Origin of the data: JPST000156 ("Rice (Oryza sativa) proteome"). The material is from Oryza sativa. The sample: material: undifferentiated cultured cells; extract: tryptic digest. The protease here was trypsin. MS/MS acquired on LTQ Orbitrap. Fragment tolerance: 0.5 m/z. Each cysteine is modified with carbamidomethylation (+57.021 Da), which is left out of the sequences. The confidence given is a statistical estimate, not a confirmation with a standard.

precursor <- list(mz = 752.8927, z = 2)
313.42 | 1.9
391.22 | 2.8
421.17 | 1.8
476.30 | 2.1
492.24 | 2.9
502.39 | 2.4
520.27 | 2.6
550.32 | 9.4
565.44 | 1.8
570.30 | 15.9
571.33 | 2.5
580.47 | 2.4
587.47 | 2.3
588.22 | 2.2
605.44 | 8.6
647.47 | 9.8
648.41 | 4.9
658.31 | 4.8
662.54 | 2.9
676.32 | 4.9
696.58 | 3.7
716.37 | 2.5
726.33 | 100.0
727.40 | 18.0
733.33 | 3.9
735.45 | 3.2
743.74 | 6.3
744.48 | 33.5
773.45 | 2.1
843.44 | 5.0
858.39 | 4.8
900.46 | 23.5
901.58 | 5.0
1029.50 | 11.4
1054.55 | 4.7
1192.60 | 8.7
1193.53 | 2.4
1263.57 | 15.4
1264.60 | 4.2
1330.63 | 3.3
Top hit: LKAYEGVPPPYDR [very high]
Mass error: -0.9 ppm
Explained intensity: 71%
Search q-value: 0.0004
Measured neutral mass: 1503.771 Da
Matched peaks:
726.33 → y6-H2O
900.46 → y8
727.40 → y6-H2O isotope
1263.57 → y11
1029.50 → y9
647.47 → y5
550.32 → y4
1192.60 → y10
605.44 → b5
901.58 → y8 isotope
843.44 → y7
648.41 → y5 isotope
858.39 → b8
1264.60 → y11 isotope
733.33 → a7
696.58 → y12++
1330.63 → b12
662.54 → b6
1193.53 → y10 isotope
587.47 → b5-H2O
476.30 → b4